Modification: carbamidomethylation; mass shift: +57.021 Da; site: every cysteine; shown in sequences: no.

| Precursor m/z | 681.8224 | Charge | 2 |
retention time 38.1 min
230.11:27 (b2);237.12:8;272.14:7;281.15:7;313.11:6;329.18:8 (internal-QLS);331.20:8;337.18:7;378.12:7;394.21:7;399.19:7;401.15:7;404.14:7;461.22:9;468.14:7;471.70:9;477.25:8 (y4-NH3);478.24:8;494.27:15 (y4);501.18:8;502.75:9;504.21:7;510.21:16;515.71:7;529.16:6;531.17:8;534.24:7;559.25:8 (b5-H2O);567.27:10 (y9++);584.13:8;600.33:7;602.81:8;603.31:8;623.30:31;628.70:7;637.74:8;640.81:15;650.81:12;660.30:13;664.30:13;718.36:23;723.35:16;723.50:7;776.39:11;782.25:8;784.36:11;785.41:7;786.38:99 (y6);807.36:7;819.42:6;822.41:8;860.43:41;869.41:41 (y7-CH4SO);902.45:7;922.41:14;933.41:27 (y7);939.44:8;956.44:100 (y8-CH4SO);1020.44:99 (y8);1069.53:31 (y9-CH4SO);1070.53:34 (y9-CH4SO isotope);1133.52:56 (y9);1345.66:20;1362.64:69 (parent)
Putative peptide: TQLSM[+15.9949]YEYGVR 99%
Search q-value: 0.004
Protein: Galectin-3-binding protein A-like (LOC113047550, A0A6P6JXY7)
Position in protein: 301-311

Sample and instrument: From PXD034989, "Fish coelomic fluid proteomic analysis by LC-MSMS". Proteins were proteolysed with trypsin. Acquisition instrument: timsTOF Pro.